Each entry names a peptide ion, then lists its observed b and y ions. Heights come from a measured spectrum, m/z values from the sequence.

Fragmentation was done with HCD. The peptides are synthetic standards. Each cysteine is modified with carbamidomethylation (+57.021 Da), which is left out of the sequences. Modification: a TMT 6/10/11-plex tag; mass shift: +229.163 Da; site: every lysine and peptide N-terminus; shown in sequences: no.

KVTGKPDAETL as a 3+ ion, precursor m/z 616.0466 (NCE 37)
132.1019; 0.364 [y1] / 233.1496; 0.819 [y2] / 294.2177; 1.000 [b1++]
343.7519; 0.546 [b2++] / 394.2757; 0.546 [b3++] / 422.7865; 0.182 [b4++]
587.4281; 0.819 [b1] / 601.4154; 0.819 [b5++] / 645.3090; 0.273 [y6]
686.4965; 0.091 [b2] / 707.4553; 0.819 [b7++] / 742.9738; 0.182 [b8++]
787.5442; 0.091 [b3] / 807.4951; 0.728 [b9++] / 1059.5884; 0.091 [y8]
1160.6360; 0.182 [y9] / 1259.7045; 0.091 [y10]

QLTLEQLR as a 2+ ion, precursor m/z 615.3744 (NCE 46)
175.1190; 1.000 [y1] / 288.2030; 0.120 [y2] / 358.2288; 0.860 [b1]
416.2616; 0.290 [y3] / 471.3128; 0.560 [b2] / 545.3042; 0.090 [y4]
572.3605; 0.760 [b3] / 658.3882; 0.090 [y5] / 685.4446; 0.320 [b4]
759.4359; 0.090 [y6] / 814.4872; 0.270 [b5] / 872.5200; 0.110 [y7]
942.5458; 0.050 [b6]

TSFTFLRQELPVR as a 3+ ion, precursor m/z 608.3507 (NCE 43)
175.1190; 1.000 [y1] / 274.1874; 0.040 [y2] / 331.2179; 0.140 [b1]
371.2401; 0.280 [y3] / 418.2499; 0.330 [b2] / 449.2669; 0.020 [y7++]
484.3242; 0.310 [y4] / 505.8089; 0.020 [y8++] / 541.8134; 0.140 [b7++]
565.3184; 0.370 [b3] / 605.8427; 0.070 [b8++] / 613.3668; 0.110 [y5]
666.3660; 0.500 [b4] / 670.3640; 0.480 [b9++] / 703.4012; 0.030 [y11++]
726.9061; 0.080 [b10++] / 741.4254; 0.200 [y6] / 746.9172; 0.030 [y12++]
813.4344; 0.250 [b5] / 824.9666; 0.020 [b12++] / 926.5185; 0.060 [b6]

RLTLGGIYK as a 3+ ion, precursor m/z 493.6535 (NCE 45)
193.6393; 0.240 [b1++] / 250.1813; 0.010 [b2++] / 270.1732; 0.020 [y2++]
300.7052; 0.080 [b3++] / 357.2472; 0.020 [b4++] / 376.2757; 0.740 [y1]
385.7579; 0.110 [b5++] / 386.2713; 0.170 [b1] / 414.2687; 0.230 [b6++]
470.8107; 0.050 [b7++] / 499.3554; 0.030 [b2] / 539.3391; 1.000 [y2]
552.3423; 0.020 [b8++] / 600.4031; 0.050 [b3] / 652.4232; 0.080 [y3]
709.4446; 0.080 [y4] / 713.4871; 0.030 [b4] / 766.4661; 0.210 [y5]
770.5086; 0.080 [b5] / 827.5300; 0.330 [b6] / 879.5501; 0.040 [y6]
940.6141; 0.050 [b7] / 980.5978; 0.010 [y7] / 1093.6819; 0.010 [y8]
1103.6775; 0.020 [b8]

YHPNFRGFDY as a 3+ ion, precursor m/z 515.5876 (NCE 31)
182.0812; 0.160 [y1] / 265.6499; 0.090 [b2++] / 297.1081; 0.050 [y2]
371.1977; 0.060 [b4++] / 393.2336; 0.530 [b1] / 508.2352; 0.450 [y8++]
522.7825; 0.020 [b6++] / 530.2924; 1.000 [b2] / 551.2932; 0.020 [b7++]
576.7647; 0.010 [y9++] / 624.8274; 0.040 [b8++] / 657.2991; 0.040 [y5]
682.3409; 0.300 [b9++] / 804.3675; 0.250 [y6] / 918.4105; 0.400 [y7]
1015.4632; 0.240 [y8]

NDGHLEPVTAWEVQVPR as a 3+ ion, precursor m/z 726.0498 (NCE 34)
175.1190; 0.030 [y1] / 272.1717; 0.150 [y2] / 327.1639; 1.000 [b4++]
344.2131; 0.020 [b1] / 371.2401; 0.060 [y3] / 383.7059; 0.370 [b5++]
448.2272; 0.940 [b6++] / 457.2481; 0.010 [y7++] / 459.2401; 0.150 [b2]
496.7536; 0.450 [b7++] / 499.2987; 0.090 [y4] / 516.2615; 0.260 [b3]
546.2878; 0.120 [b8++] / 596.8116; 0.040 [b9++] / 598.3671; 0.220 [y5]
632.3302; 0.090 [b10++] / 641.3511; 0.060 [y11++] / 653.3204; 0.470 [b4]
725.3698; 0.020 [b11++] / 727.4097; 0.250 [y6] / 766.4045; 0.190 [b5]
789.8911; 0.040 [b12++] / 895.4471; 0.500 [b6] / 913.4890; 0.380 [y7]
984.5261; 0.230 [y8] / 1085.5739; 0.450 [y9] / 1091.5682; 0.010 [b8]
1184.6422; 0.070 [y10] / 1263.6531; 0.020 [b10] / 1281.6949; 0.450 [y11]
1410.7375; 0.050 [y12]

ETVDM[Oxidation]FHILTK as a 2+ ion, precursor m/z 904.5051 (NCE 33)
359.2128; 0.340 [b1] / 376.2757; 0.500 [y1] / 420.7789; 0.030 [y5++]
460.2605; 0.220 [b2] / 477.3234; 0.640 [y2] / 553.2629; 0.110 [b7++]
559.3289; 0.240 [b3] / 567.8307; 0.050 [y7++] / 590.4075; 0.820 [y3]
609.8049; 0.050 [b8++] / 625.3442; 0.020 [y8++] / 666.3470; 0.030 [b9++]
674.3558; 1.000 [b4] / 703.4915; 0.410 [y4] / 725.4023; 0.080 [y10++]
821.3912; 0.090 [b5] / 840.5505; 0.370 [y5] / 968.4597; 0.150 [b6]
1105.5186; 0.200 [b7] / 1134.6543; 0.130 [y7] / 1218.6027; 0.130 [b8]
1249.6812; 0.070 [y8] / 1331.6866; 0.050 [b9]

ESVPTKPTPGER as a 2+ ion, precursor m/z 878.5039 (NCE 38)
175.1190; 0.660 [y1] / 359.2128; 0.660 [b1] / 446.2448; 1.000 [b2]
458.2358; 0.340 [y4] / 545.3132; 0.880 [b3] / 550.8394; 0.120 [b6++]
606.3509; 0.550 [y9++] / 649.8896; 0.160 [b8++] / 656.3362; 0.430 [y6]
699.4011; 0.290 [y11++] / 791.4481; 0.260 [b11++] / 1100.6716; 0.120 [b6]
1211.6946; 0.890 [y9] / 1397.7950; 0.210 [y11] / 1581.8888; 0.120 [b11]

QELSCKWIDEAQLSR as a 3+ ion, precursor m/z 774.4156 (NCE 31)
175.1190; 0.333 [y1] / 262.1510; 0.048 [y2] / 358.2288; 0.143 [b1]
487.2714; 0.190 [b2] / 574.3307; 0.238 [y5] / 600.3555; 0.095 [b3]
602.8417; 0.286 [b6++] / 687.3875; 0.095 [b4] / 695.8813; 0.286 [b7++]
703.3734; 0.762 [y6] / 737.9144; 0.095 [y10++] / 752.4233; 0.381 [b8++]
809.9368; 1.000 [b9++] / 817.9297; 0.095 [y11++] / 818.4003; 0.238 [y7]
861.4457; 0.143 [y12++] / 874.4581; 0.381 [b10++] / 909.9767; 0.238 [b11++]
917.9878; 0.238 [y13++] / 931.4843; 0.143 [y8] / 974.0059; 0.333 [b12++]
982.5091; 0.238 [y14++] / 1030.5480; 0.143 [b13++] / 1074.0640; 0.286 [b14++]
1117.5636; 0.143 [y9] / 1390.7554; 0.095 [b7]

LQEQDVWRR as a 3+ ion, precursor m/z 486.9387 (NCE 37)
166.1137; 0.023 [y2++] / 175.1190; 0.540 [y1] / 259.1533; 0.069 [y3++]
308.6875; 1.000 [y4++] / 331.2201; 0.034 [y2] / 343.2543; 0.391 [b1]
366.2010; 0.057 [y5++] / 430.2303; 0.172 [y6++] / 471.3128; 0.483 [b2]
494.7516; 0.034 [y7++] / 517.2994; 0.092 [y3] / 558.7809; 0.092 [y8++]
600.3555; 0.391 [b3] / 616.3678; 0.080 [y4] / 642.8485; 0.138 [b8++]
728.4140; 0.080 [b4] / 731.3947; 0.034 [y5] / 843.4410; 0.517 [b5]
859.4533; 0.011 [y6] / 942.5094; 0.057 [b6] / 988.4959; 0.011 [y7]
1128.5887; 0.023 [b7]

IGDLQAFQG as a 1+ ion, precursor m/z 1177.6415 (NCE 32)
204.0979; 0.010 [y2] / 343.2543; 0.170 [b1] / 351.1663; 0.010 [y3]
400.2757; 0.060 [b2] / 515.3027; 1.000 [b3] / 628.3867; 0.340 [b4]
756.4453; 0.850 [b5] / 827.4824; 0.690 [b6] / 974.5508; 0.410 [b7]
1102.6094; 0.240 [b8]

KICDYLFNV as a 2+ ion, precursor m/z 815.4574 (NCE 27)
232.1292; 0.110 [y2] / 379.1976; 0.080 [y3] / 488.2885; 0.510 [b4++]
492.2816; 0.020 [y4] / 569.8202; 0.260 [b5++] / 587.4281; 0.040 [b1]
626.3622; 0.830 [b6++] / 655.3450; 0.030 [y5] / 699.8964; 0.960 [b7++]
756.9179; 1.000 [b8++] / 975.5698; 0.100 [b4] / 1138.6331; 0.070 [b5]
1251.7172; 0.140 [b6] / 1398.7855; 0.070 [b7]